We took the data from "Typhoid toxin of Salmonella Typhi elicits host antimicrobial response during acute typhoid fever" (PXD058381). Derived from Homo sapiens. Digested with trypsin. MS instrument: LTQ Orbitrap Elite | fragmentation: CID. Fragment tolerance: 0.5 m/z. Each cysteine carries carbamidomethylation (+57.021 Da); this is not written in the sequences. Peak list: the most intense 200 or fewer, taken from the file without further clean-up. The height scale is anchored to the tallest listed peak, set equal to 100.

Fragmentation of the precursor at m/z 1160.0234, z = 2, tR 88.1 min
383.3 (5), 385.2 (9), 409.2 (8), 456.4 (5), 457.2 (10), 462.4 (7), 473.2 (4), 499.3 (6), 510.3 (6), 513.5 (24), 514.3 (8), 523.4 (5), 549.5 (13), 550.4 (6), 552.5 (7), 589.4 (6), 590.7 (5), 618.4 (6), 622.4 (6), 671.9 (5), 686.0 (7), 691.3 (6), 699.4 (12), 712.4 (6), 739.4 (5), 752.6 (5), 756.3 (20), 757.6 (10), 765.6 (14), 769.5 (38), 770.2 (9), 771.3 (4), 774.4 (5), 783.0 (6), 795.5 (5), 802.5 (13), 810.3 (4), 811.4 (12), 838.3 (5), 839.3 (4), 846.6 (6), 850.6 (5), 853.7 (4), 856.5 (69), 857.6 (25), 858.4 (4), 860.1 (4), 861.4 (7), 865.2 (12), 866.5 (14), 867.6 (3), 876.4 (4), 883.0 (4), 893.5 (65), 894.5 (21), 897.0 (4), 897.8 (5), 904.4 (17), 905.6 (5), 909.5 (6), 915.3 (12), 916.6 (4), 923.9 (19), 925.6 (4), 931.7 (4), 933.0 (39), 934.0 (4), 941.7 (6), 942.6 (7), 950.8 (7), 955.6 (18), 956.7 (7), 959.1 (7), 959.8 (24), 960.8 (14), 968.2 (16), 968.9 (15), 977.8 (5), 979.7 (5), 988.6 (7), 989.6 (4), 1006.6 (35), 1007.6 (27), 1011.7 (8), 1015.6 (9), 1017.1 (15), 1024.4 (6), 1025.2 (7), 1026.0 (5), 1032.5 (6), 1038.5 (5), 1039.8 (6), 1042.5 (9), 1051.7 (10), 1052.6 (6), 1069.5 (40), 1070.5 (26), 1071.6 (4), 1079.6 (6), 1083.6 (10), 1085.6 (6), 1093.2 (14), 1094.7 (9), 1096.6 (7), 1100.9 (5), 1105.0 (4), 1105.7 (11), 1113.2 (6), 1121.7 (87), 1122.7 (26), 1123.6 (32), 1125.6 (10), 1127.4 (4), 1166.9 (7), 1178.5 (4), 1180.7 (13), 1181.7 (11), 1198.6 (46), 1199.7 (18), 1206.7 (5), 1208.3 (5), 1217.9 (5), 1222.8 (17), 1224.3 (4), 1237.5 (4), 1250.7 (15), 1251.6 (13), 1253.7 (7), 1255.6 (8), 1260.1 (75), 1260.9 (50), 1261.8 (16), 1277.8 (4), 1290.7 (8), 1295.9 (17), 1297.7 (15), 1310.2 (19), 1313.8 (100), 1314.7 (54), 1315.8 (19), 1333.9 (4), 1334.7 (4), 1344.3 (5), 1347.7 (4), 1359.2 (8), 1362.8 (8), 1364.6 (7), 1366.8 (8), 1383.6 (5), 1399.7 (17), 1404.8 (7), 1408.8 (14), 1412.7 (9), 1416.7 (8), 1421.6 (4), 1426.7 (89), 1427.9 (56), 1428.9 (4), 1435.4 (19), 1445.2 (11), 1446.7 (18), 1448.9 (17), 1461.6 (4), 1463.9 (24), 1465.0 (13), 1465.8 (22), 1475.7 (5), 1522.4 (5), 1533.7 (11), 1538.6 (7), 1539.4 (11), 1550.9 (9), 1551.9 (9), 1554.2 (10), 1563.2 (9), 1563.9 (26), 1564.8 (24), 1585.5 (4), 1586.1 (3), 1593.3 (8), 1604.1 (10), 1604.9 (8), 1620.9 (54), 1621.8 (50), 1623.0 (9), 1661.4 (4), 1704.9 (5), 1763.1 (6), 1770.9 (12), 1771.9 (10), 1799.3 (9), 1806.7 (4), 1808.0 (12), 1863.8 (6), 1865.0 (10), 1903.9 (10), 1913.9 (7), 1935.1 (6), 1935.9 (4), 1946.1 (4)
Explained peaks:
- b3+, 385.2
- b4+, 456.4
- y4+, 462.4
- b5+, 513.5
- y5+, 549.5
- y5+ isotope, 550.4
- b6+, 699.4
- y6+, 712.4
- b7-NH3+, 739.4
- b7+, 756.3
- y7+, 769.5
- y8+, 856.5
- y8+ isotope, 857.6
- b8-NH3+, 876.4
- b8+, 893.5
- b8+ isotope, 894.5
- y9+, 955.6
- y9+ isotope, 956.7
- y18++, 968.2
- b9-H2O+, 988.6
- b9+, 1006.6
- b9+ isotope, 1007.6
- y10-H2O+, 1051.7
- y10+, 1069.5
- y10+ isotope, 1070.5
- b10+, 1121.7
- b10+ isotope, 1122.7
- y11-H2O+, 1180.7
- y11-H2O+ isotope, 1181.7
- y11+, 1198.6
- y11+ isotope, 1199.7
- b11+, 1250.7
- b11+ isotope, 1251.6
- y12+, 1313.8
- y12+ isotope, 1314.7
- b12-NH3+, 1347.7
- b12+, 1364.6
- y13-H2O+, 1408.8
- y13+, 1426.7
- y13+ isotope, 1427.9
- b13-NH3+, 1446.7
- b13+, 1463.9
- b13+ isotope, 1465.0
- b14-NH3+, 1533.7
- b14+, 1550.9
- b14+ isotope, 1551.9
- y14+, 1563.9
- y14+ isotope, 1564.8
- y15+, 1620.9
- y15+ isotope, 1621.8
- b16+, 1770.9
- b16+ isotope, 1771.9
- y18+, 1935.1
- y18+ isotope, 1935.9
Proposed peptide: CQ[Ammonia-loss]IAGWGHLDENVSGYSSSLR, about even